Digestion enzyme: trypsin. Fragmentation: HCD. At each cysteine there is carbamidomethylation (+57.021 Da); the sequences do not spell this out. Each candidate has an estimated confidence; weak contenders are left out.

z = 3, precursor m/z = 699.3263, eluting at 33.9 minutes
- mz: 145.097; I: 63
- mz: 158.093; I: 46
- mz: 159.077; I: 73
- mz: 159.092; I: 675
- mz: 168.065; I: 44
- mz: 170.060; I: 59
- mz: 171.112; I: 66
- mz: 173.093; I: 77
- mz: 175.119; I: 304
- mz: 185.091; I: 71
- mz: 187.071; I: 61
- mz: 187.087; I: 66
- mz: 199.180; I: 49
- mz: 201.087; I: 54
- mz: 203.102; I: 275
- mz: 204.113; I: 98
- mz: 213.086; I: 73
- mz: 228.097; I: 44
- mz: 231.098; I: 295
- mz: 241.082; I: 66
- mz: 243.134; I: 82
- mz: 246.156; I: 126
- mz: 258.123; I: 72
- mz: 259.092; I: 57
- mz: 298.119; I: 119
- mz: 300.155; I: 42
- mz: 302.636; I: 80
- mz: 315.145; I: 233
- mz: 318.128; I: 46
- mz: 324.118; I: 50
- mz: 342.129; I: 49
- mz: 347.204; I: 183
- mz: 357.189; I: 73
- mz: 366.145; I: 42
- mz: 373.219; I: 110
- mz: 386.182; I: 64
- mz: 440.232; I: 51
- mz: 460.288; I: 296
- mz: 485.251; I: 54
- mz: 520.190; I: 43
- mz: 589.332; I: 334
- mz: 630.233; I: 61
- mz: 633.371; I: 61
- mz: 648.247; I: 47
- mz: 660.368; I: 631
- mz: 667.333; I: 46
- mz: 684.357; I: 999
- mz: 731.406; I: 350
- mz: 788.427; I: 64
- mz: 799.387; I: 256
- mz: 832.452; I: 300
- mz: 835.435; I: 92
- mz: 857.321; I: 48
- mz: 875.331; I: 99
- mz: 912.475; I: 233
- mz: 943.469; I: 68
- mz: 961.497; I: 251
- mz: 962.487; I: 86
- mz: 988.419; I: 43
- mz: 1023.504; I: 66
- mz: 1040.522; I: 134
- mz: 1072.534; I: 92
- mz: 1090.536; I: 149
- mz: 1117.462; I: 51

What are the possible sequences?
{"TESSDGATGSLEETAAEITAR": 0.99}

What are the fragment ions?
175.119 y1; 246.156 y2; 347.204 y3; 460.288 y4; 589.332 y5; 660.368 y6; 731.406 y7; 832.452 y8; 961.497 y9; 1090.536 y10; 231.098 b2; 318.128 b3; 520.190 b5; 648.247 b7; 158.093 y1-17; 1072.534 y10-18; 213.086 b2-18; 630.233 b7-18; 875.331 b10-18; 988.419 b11-18; 1117.462 b12-18; 203.102 a2; 145.097 AT-28 internal; 159.077 TG internal; 173.093 AT internal; 201.087 AE internal; 241.082 EE-18 internal; 243.134 LE internal; 259.092 EE internal

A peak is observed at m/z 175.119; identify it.
For m/z 175.119, the assignment is y1: the last residue (R), charge 1+.

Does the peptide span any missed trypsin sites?
No missed sites.